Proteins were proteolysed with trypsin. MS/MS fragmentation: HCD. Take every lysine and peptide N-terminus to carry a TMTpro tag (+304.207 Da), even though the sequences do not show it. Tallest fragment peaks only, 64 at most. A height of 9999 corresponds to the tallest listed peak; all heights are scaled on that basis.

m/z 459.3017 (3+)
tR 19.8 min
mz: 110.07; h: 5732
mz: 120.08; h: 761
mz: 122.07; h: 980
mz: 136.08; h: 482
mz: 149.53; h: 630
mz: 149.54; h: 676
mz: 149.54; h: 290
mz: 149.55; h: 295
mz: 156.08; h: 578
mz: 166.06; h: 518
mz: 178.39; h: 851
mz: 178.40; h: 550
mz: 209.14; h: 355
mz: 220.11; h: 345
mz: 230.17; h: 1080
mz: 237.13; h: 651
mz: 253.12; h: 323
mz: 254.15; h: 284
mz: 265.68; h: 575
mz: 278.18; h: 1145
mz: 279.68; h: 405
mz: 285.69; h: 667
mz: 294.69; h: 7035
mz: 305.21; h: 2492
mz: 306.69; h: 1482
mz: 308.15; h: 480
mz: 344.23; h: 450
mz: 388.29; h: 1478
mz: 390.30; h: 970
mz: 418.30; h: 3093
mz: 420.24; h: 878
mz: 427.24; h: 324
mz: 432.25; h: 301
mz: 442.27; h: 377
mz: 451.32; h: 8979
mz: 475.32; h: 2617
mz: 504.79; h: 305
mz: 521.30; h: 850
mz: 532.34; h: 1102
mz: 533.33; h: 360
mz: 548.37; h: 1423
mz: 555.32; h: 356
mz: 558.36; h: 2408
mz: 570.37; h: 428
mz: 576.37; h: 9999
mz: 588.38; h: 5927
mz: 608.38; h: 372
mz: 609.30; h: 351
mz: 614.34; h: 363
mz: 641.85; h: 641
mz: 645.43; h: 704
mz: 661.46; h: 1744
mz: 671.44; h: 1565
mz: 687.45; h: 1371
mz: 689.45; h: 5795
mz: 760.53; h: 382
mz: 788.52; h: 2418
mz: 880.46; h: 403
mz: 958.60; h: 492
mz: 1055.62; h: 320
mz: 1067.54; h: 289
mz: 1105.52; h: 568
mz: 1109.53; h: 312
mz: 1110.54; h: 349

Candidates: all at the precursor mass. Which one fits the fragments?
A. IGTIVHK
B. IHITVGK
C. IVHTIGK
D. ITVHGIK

A

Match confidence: firm
Peak annotations:
576.37	b3
451.32	y1
294.69	y2 2+
588.38	y2
689.45	b4
110.07	H immonium
418.30	b1
475.32	b2
305.21	cleaved tag
788.52	b5
558.36	b3-H2O
661.46	a4
671.44	b4-H2O
548.37	a3
687.45	y3
390.30	a1
237.13	internal VH
958.60	y6
344.23	y3 2+
570.37	y2-H2O
760.53	a5
209.14	internal VH-CO